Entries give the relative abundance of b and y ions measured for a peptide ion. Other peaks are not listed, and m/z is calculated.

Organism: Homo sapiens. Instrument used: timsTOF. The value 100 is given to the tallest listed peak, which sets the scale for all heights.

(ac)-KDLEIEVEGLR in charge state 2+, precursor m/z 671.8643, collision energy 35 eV
288.2030 100 y2
399.2238 69 b3
474.2671 66 y4
702.3781 33 y6
869.4615 58 b7
1055.5255 41 b9
1057.5887 37 y9
1168.6096 37 b10

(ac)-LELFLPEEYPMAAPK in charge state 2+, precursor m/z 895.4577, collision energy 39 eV
244.1656 53 y2
285.1445 100 b2
398.2286 62 b3
545.2970 48 b4
614.3331 58 y6
658.3810 37 b5
1132.5343 46 y10
1245.6184 69 y11
1392.6868 26 y12

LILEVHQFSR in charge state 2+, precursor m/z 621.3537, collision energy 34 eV
227.1754 38 b2
262.1510 27 y2
340.2595 46 b3
409.2194 65 y3
469.3021 76 b4
537.2780 100 y4
568.3705 17 b5
674.3369 63 y5
705.4294 13 b6
773.4053 53 y6
902.4479 59 y7
980.5564 14 b8
1015.5320 97 y8
1067.5884 15 b9
1128.6160 28 y9

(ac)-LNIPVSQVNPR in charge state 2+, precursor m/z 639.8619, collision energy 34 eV
270.1448 100 b2
383.2289 33 b3
386.2146 37 y3
485.2831 16 y4
613.3416 19 y5
700.3737 75 y6
799.4421 62 y7
893.5091 33 b8
896.4948 86 y8
1007.5520 43 b9
1009.5789 46 y9
1123.6218 47 y10